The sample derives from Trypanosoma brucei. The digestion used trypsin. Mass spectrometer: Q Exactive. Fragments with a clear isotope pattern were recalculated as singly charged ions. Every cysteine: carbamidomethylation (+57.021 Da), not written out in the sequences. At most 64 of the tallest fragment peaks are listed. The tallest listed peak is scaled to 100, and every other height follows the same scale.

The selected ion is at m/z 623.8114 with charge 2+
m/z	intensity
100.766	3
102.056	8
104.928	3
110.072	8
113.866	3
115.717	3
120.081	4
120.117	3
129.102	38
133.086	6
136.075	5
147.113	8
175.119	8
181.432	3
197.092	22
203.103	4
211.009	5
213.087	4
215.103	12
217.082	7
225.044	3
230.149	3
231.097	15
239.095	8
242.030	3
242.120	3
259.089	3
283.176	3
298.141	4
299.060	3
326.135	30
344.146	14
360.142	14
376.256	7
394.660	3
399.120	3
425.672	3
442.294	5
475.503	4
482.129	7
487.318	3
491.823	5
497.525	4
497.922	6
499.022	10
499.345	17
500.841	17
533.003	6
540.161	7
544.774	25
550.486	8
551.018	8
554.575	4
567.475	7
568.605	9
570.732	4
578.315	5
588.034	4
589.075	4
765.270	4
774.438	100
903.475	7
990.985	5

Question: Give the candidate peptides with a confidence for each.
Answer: (ac)-ATEEPVSDTKK, 0.99

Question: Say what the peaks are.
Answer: y1 +K 147.113; y3 +TK 376.256; y5 +SD 578.315; y7 +PV 774.438; y8 +E 903.475; b2 +(ac)-AT 215.103; b3 +E 344.146; y1-H2O 129.102; b2-H2O 197.092; b3-H2O 326.135; int TEE 360.142; immonium E 102.056

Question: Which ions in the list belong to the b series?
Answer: b2 and b3.